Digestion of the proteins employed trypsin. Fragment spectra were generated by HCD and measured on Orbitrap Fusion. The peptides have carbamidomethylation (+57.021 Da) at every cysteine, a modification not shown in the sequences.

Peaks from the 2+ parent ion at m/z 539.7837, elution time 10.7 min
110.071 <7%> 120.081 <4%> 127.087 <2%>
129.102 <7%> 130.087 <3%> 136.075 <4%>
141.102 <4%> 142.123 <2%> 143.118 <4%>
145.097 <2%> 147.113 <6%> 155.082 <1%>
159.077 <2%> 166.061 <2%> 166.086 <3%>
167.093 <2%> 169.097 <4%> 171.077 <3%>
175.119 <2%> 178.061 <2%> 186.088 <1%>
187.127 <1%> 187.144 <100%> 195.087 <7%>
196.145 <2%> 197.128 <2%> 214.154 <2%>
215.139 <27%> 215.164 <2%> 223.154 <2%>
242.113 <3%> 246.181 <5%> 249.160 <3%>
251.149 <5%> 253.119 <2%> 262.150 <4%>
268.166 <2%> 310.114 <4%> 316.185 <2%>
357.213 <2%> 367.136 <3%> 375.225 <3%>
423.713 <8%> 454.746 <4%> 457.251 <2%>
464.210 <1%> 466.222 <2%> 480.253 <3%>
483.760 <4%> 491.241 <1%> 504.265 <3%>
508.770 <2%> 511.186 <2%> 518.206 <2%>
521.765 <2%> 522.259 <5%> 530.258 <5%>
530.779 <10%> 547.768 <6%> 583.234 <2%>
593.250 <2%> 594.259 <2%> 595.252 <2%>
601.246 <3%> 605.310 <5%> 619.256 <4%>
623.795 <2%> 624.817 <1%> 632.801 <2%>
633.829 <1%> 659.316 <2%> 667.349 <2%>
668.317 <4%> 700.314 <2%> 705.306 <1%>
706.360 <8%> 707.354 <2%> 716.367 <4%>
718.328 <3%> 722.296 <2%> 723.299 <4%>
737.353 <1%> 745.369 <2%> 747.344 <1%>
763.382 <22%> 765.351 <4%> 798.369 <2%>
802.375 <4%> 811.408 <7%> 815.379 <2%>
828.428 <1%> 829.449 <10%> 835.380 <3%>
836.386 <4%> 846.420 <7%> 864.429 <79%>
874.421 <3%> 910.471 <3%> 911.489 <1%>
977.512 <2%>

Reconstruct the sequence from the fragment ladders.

The neutral mass of the precursor (m/z 539.7837, 2+) is 1077.553 Da.

For the y series, read from the C-terminus and start from water plus a proton (19.018):
y1 147.113: +128.095 = K
y2 246.181: +99.068 = V
y3 375.225: +129.044 = E
y4 504.265: +129.040 = E
y5 605.310: +101.045 = T
y6 706.360: +101.050 = T
y7 763.382: +57.022 = G
y8 864.429: +101.047 = T
y9 977.512: +113.083 = L/I
Intact peptide (MH+) less the final y ion: 101.05 = T

In the b series, reading runs from the N-terminus and begins at a proton (1.007):
b2 215.139: +214.132 = a mass that would fit L/I + T
b3 316.185: +101.046 = T

The sequence assigned to this spectrum is TLTGTTEEVK, and its computed mass is 1077.555 Da. These steps cannot tell L from I.

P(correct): 0.99
Fragment ions: y_1-H2O at 129.102 | y_1-NH3 at 130.087 | y_1 at 147.113 | internal-TG at 159.077 | a_2 at 187.144 | b_2-H2O at 197.128 | b_2 at 215.139 | y_2 at 246.181 | b_3 at 316.185 | y_3-H2O at 357.213 | y_3 at 375.225 | y_8-H2O++ at 423.713 | y_9-H2O++ at 480.253 | y_4 at 504.265 | parent-H2O++ at 530.779 | y_5 at 605.310 | y_6 at 706.360 | y_7-H2O at 745.369 | y_7 at 763.382 | b_8-H2O at 815.379 | y_8-H2O at 846.420 | y_8 at 864.429 | y_9 at 977.512